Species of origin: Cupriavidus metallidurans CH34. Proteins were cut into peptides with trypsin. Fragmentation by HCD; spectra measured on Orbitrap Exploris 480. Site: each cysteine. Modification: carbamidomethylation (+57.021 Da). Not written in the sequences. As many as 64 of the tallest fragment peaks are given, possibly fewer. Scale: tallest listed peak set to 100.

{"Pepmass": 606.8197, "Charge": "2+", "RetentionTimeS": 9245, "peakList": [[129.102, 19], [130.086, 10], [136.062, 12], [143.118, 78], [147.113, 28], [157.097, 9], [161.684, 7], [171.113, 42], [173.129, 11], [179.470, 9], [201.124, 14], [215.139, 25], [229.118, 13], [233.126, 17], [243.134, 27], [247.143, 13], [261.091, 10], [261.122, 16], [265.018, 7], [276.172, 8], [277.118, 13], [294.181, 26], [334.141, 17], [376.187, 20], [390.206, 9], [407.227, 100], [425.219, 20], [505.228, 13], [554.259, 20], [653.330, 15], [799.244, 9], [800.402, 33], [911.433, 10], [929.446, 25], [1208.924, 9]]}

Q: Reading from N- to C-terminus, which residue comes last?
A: Lysine, K.

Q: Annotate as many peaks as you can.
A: {"y1 +K": 147.113, "y2 +F": 294.181, "y3 +M": 425.219, "y4 +E": 554.259, "y5 +V": 653.330, "y6 +F": 800.402, "y7 +E": 929.446, "b2 +GL": 171.113, "y1-H2O": 129.102, "y1-NH3": 130.086, "y2-H2O": 276.172, "y7-H2O": 911.433, "a2": 143.118, "int(VE-CO)": 201.124, "int(LE-CO)": 215.139, "int(VE)": 229.118, "int(LE)": 243.134, "int(FV)": 247.143, "int(EM)": 261.091, "int(EF)": 277.118, "int(EFV)": 376.187, "int(EFVE)": 505.228}

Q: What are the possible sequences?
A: GLLEFVEMFK [99%]